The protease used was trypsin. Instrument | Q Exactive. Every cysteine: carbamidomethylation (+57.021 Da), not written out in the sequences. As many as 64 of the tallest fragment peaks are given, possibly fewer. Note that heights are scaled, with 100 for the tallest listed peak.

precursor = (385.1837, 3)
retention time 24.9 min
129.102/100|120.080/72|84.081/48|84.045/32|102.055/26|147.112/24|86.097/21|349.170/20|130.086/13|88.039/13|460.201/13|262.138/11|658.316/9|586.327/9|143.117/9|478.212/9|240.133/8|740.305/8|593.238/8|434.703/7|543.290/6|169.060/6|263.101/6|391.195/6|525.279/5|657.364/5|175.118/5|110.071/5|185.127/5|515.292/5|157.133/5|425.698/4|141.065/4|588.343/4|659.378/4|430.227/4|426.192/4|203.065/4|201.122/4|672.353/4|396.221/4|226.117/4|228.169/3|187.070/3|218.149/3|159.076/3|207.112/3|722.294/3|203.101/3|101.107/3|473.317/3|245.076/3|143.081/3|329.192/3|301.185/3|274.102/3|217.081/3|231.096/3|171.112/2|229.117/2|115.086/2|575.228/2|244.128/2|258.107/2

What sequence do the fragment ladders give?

Precursor at m/z 385.1837 and 3+, hence neutral mass 1152.529 Da.

y ladder, starting at 19.018 for water plus a proton, read from the C-terminus:
y1 147.112: +128.094 = K
y2 262.138: +115.026 = D
y3 349.170: +87.032 = S
y4 478.212: +129.042 = E
y5 593.238: +115.026 = D
y6 740.305: +147.067 = F
From the last y ion up to MH+: 413.23 = a stretch of undetermined residues

What the steps support is <gap 413.23>FDESDK; they leave the rest open.

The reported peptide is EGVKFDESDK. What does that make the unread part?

Gap 413.23 -> EGVK (413.227)
Total: 1152.530 Da calculated, 1152.529 Da from the precursor.

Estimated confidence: very strong, 99%
Fragment matches: Imm-E-H2O = 84.045, Imm-K-NH3 = 84.081, Imm-D = 88.039, Imm-K = 101.107, a1 = 102.055, Imm-F = 120.080, y1-H2O = 129.102, y1-NH3 = 130.086, y1 = 147.112, a2 = 159.076, b2-H2O = 169.060, b2 = 187.070, internal SD = 203.065, internal ES = 217.081, internal VK = 228.169, y4-NH3^2 = 231.096, y2-H2O = 244.128, internal DE = 245.076, y2 = 262.138, internal FD = 263.101, y3 = 349.170, internal KFD = 391.195, b4-H2O = 396.221, y7-H2O^2 = 425.698, y7-NH3^2 = 426.192, y7^2 = 434.703, y4-H2O = 460.201, y4 = 478.212, b5-H2O = 543.290, y5-H2O = 575.228, y5 = 593.238, b6-H2O = 658.316, y6-H2O = 722.294, y6 = 740.305
Likely interfering peptide: IAASVPGR (2+, m/z 385.73): y1 = 175.118, b2 = 185.127, y3 = 329.192, y5 = 515.292, y6 = 586.327, y7 = 657.364